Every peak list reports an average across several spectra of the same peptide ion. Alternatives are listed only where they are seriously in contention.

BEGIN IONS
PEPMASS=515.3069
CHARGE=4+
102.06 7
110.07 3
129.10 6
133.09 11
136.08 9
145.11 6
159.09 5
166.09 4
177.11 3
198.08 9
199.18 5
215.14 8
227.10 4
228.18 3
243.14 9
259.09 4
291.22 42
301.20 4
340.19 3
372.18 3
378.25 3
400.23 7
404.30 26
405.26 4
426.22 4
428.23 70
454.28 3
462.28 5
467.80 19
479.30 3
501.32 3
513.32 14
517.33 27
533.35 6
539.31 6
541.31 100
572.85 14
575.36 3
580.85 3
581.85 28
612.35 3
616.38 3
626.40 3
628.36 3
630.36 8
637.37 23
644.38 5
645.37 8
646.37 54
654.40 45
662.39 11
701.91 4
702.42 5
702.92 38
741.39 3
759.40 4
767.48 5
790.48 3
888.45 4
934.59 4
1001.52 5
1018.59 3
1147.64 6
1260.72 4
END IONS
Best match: [iTRAQ4plex]-GPEIIIEEVK[iTRAQ4plex]EEIK[iTRAQ4plex] [confident, 99%]
Mods: an iTRAQ 4-plex tag on the N-terminus, an iTRAQ 4-plex tag on K10 and an iTRAQ 4-plex tag on K14
Elemental formula: C85[13C]9H160N19[15N]3O28
Calculated monoisotopic mass: 2057.1985 Da
Share of listed intensity explained: 79%
Cleavages seen: 11 of 13
Order taken from the database: G1-E3
Assigned peaks: 102.06 imm E | 145.11 whole tag | 215.14 int(EI-CO) | 227.10 int(PE) | 243.14 int(EI) | 259.09 int(EE) | 291.22 y1 | 340.19 int(PEI) | 372.18 int(IEE) | 400.23 a3 | 404.30 y2 | 428.23 b3 | 467.80 y5++ | 501.32 int(EVK[iTRAQ4plex]) | 513.32 a4 | 517.33 y6++ | 533.35 y3 | 541.31 b4 | 572.85 y7-H2O++ | 581.85 y7++ | 626.40 a5 | 630.36 int(EEVK[iTRAQ4plex]) | 637.37 y8-H2O++ | 644.38 y4-H2O | 646.37 y8++ | 654.40 b5 | 662.39 y4 | 702.92 y9++ | 767.48 b6 | 934.59 y5

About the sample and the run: The sample originates from Plasmodium falciparum. Dissociation method: HCD.